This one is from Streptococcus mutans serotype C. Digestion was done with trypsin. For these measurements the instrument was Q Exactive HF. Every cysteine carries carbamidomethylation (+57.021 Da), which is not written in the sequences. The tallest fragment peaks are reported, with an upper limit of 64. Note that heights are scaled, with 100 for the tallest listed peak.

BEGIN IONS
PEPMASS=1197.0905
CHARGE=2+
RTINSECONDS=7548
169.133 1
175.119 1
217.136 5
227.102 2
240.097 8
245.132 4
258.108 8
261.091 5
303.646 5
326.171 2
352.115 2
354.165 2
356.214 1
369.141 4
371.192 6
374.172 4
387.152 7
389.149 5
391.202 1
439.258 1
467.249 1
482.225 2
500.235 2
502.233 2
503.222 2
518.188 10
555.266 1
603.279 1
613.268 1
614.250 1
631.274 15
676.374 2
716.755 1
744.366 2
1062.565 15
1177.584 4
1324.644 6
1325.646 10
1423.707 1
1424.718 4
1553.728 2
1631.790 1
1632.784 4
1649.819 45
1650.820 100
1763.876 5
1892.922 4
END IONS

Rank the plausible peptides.
IMEQEIPEVFDGTVEIMSVAR
Probability correct: 99%

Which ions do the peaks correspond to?
  175.119 y1
  676.374 y6
  1062.565 y10
  1177.584 y11
  1324.644 y12
  1423.707 y13
  1649.819 y15
  245.132 b2
  374.172 b3
  502.233 b4
  631.274 b5
  744.366 b6
  1631.790 y15-H2O
  1632.784 y15-NH3
  613.268 b5-H2O
  614.250 b5-NH3
  217.136 a2
  603.279 a5
  326.171 int. PEV
  369.141 int. EQE-H2O
  371.192 int. QEI
  387.152 int. EQE
  389.149 int. MEQ
  439.258 int. IPEV
  500.235 int. EQEI
  518.188 int. MEQE